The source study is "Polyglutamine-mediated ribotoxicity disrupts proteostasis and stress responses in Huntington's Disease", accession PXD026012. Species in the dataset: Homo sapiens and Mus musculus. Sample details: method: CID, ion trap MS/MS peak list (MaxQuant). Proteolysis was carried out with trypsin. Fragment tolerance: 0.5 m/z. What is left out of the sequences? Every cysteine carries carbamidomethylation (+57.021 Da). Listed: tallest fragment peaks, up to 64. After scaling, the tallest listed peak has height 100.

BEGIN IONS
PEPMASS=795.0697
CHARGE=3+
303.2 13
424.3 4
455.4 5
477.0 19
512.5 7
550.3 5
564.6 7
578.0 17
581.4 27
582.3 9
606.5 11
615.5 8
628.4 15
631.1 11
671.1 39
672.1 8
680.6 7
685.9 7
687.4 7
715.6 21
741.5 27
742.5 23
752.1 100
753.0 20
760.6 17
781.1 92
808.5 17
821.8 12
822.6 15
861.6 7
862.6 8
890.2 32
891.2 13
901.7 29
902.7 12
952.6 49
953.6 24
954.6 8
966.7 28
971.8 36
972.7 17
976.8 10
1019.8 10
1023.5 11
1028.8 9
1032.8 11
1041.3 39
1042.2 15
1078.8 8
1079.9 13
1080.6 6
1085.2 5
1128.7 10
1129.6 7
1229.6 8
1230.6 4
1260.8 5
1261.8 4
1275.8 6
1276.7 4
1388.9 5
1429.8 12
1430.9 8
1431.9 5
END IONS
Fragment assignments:
* 303.2 = y2
* 578.0 = y10++
* 606.5 = b11-H2O++
* 615.5 = b11++
* 685.9 = y18+++
* 741.5 = y6
* 752.1 = y20+++
* 821.8 = b15++
* 862.6 = b8
* 890.2 = y16++
* 971.8 = y17++
* 1023.5 = y9-H2O
* 1041.3 = b19++ or y9
* 1078.8 = y19++
* 1229.6 = b11
* 1230.6 = b11 isotope
Best candidate: (+43.01)-SPTLYGISHDDLKGDPLLDQR - unlikely, 25%
Measured neutral mass: 2382.187 Da